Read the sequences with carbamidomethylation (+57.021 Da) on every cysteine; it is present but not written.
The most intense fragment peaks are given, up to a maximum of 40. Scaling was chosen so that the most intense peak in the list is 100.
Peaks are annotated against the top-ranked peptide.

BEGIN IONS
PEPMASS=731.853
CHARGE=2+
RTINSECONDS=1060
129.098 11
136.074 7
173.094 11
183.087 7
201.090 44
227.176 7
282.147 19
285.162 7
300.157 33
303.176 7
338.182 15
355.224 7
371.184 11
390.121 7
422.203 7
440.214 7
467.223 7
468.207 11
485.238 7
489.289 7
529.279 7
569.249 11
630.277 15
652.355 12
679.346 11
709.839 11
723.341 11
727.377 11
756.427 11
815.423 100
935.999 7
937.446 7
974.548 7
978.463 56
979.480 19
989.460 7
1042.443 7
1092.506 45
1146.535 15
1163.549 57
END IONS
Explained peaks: 1163.549: y9; 978.463: y7; 1092.506: y8; 201.090: b2; 300.157: b3; 282.147: b3-18; 338.182: y2; 630.277: b6-18; 1146.535: y9-17; 173.094: a2; 468.207: b5-17; 723.341: parent-17^2; 136.074: imm(Y); 422.203: y3-17; 467.223: b5-18; 485.238: b5
Plausible peptides: {"EAVANYYNVTYR": "high"}
PTMs: none | Elemental formula: C66H95N17O21 | Cleavages seen: 5 of 11 | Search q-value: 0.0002 | Measured neutral mass: 1461.691 Da | Order not shown by the fragments: E1-A2, Y6-T10, Y11-R12

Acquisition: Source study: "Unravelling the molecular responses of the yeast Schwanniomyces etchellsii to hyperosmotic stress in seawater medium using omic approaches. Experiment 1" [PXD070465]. Recorded for this sample: organism: Schwanniomyces etchellsii; strain: CECT 11406; material: yeast cells. The proteins had been digested by trypsin. Measurements were performed with TripleTOF 6600+ as the instrument.